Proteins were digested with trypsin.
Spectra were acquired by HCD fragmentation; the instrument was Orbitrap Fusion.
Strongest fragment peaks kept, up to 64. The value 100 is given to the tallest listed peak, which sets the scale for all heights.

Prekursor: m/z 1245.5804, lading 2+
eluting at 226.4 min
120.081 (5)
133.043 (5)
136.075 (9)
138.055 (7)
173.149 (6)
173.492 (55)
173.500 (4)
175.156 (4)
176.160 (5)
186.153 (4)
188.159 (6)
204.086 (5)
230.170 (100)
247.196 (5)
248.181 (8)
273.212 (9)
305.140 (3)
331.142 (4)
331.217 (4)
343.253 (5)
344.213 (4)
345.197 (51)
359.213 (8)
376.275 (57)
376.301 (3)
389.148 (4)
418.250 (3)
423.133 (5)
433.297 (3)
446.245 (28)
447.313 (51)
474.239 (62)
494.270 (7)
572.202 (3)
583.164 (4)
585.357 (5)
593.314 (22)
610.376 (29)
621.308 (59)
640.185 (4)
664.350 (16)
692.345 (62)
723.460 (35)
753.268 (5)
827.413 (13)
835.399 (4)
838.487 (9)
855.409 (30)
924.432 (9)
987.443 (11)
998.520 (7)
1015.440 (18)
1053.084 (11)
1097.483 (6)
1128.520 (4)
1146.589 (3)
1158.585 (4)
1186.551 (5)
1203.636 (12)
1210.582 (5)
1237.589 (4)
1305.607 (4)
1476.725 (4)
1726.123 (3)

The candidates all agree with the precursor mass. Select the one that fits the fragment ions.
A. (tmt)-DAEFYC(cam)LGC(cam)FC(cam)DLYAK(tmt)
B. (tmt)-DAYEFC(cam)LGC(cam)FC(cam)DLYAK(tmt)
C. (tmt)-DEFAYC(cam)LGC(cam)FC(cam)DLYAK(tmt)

Option C. Matches (b and y ions) = 12 for A, 11 for B and 14 for C.

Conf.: near certain, 99%
Annotated peaks:
- 120.081: immonium F
- 133.043: immonium C(cam)
- 136.075: immonium Y
- 230.170: cleaved tag
- 331.142: internal C(cam)LG
- 345.197: b1
- 376.275: y1
- 389.148: internal C(cam)DL
- 423.133: internal FC(cam)D
- 446.245: a2
- 447.313: y2
- 474.239: b2
- 583.164: internal C(cam)FC(cam)D
- 593.314: a3
- 610.376: y3
- 621.308: b3
- 664.350: a4
- 692.345: b4
- 723.460: y4
- 827.413: a5
- 838.487: y5
- 855.409: b5
- 987.443: a6
- 998.520: y6
- 1015.440: b6
- 1128.520: b7
- 1305.607: y8